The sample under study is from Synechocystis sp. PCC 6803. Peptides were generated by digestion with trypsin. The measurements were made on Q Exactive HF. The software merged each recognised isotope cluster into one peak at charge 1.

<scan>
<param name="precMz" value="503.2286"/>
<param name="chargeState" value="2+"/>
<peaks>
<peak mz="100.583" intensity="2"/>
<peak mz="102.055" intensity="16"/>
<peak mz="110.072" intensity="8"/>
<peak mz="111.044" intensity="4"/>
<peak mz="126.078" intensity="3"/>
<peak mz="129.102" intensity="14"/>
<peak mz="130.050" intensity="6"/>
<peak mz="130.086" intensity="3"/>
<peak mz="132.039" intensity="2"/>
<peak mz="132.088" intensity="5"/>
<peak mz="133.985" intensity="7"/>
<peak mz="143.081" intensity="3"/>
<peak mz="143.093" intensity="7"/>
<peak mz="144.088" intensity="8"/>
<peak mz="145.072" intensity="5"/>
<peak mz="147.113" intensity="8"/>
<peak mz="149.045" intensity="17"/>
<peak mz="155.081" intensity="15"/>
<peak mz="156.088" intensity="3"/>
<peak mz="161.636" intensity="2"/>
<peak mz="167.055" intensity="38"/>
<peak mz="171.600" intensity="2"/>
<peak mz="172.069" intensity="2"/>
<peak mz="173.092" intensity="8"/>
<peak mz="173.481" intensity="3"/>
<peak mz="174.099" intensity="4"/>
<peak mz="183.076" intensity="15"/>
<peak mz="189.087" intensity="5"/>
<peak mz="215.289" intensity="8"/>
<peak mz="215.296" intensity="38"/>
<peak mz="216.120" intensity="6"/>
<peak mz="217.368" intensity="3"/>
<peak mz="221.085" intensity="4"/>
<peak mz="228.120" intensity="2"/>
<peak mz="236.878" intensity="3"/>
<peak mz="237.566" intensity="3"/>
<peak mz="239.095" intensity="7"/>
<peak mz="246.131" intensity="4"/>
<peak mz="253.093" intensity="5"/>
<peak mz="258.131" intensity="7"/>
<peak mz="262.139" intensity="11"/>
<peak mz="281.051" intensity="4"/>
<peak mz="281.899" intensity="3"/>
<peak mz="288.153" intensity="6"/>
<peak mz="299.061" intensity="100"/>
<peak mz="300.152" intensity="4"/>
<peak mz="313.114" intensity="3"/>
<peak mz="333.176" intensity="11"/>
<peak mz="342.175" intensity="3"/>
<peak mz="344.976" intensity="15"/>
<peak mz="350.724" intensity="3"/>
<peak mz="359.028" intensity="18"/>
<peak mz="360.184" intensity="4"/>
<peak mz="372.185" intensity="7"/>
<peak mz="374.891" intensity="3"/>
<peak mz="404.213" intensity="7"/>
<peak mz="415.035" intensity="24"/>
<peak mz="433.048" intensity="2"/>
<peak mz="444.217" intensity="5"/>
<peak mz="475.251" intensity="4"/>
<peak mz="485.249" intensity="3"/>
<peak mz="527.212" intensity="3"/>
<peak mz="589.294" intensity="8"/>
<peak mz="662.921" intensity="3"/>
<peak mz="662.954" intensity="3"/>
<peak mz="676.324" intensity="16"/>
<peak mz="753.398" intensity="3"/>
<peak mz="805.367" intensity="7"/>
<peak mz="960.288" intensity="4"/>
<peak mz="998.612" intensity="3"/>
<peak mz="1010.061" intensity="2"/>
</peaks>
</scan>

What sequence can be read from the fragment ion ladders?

The precursor is at m/z 503.2286, its charge is 2+, and its neutral mass is 1004.443 Da.

In the y series, reading runs from the C-terminus and begins at water plus a proton (19.018):
y1 147.113: +128.095 = K
y2 262.139: +115.026 = D
y3 333.176: +71.037 = A
y4 404.213: +71.037 = A
y5 475.251: +71.038 = A
y6 589.294: +114.043 = N
y7 676.324: +87.030 = S
y8 805.367: +129.043 = E
MH+ exceeds the last y ion by 200.08, corresponding to a gap consistent with A + E

That gives [200.08 Da]ESNAAADK; these steps do not settle the rest.

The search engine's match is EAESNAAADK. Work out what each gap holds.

EA weighs 200.080, for the gap of 200.08.
Total: 1004.441 Da calculated, 1004.443 Da from the precursor.

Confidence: confident, 99%
Peaks accounted for:
147.113 y(1) +K
262.139 y(2) +D
333.176 y(3) +A
404.213 y(4) +A
475.251 y(5) +A
589.294 y(6) +N
676.324 y(7) +S
805.367 y(8) +E
129.102 y(1)-H2O
130.086 y(1)-NH3
183.076 b(2)-H2O
102.055 a(1)
173.092 a(2)